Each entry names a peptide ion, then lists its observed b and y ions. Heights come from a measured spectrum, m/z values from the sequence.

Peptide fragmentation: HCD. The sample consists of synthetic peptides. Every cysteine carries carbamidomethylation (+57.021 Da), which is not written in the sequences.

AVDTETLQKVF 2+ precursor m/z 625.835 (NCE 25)
{166.086, 879} "y1",
{171.113, 629} "b2",
{265.155, 290} "y2",
{286.140, 340} "b3",
{387.187, 180} "b4",
{393.250, 340} "y3",
{493.761, 500} "b9 2+",
{516.230, 230} "b5",
{521.308, 200} "y4",
{617.278, 210} "b6",
{634.392, 170} "y5",
{730.362, 270} "b7",
{735.440, 430} "y6",
{858.420, 759} "b8",
{864.483, 240} "y7",
{965.530, 360} "y8",
{986.515, 589} "b9",
{1080.557, 999} "y9",
{1085.584, 709} "b10"

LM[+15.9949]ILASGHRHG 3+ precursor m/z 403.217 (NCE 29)
{213.098, 150} "y2",
{253.633, 130} "y4 2+",
{261.127, 549} "b2",
{282.143, 90} "y5 2+",
{325.660, 310} "y6 2+",
{361.178, 619} "y7 2+",
{369.199, 170} "y3",
{374.211, 220} "b3",
{417.720, 839} "y8 2+",
{474.262, 829} "y9 2+",
{487.295, 30} "b4",
{498.276, 30} "b9 2+",
{506.258, 170} "y4",
{547.780, 519} "y10 2+",
{563.280, 290} "y5",
{650.312, 589} "y6",
{721.349, 999} "y7",
{834.433, 470} "y8",
{947.517, 20} "y9"

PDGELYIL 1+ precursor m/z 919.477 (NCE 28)
{213.087, 70} "b2",
{245.186, 40} "y2",
{270.108, 80} "b3",
{399.151, 549} "b4",
{512.235, 440} "b5",
{675.298, 999} "b6",
{788.383, 370} "b7"

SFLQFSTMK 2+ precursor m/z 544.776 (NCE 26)
{147.113, 80} "y1",
{235.108, 599} "b2",
{278.153, 30} "y2",
{348.192, 120} "b3",
{379.201, 60} "y3",
{427.726, 180} "y7 2+",
{466.233, 120} "y4",
{476.250, 40} "b4",
{501.260, 40} "y8 2+",
{613.301, 519} "y5",
{623.319, 20} "b5",
{741.360, 599} "y6",
{854.444, 999} "y7"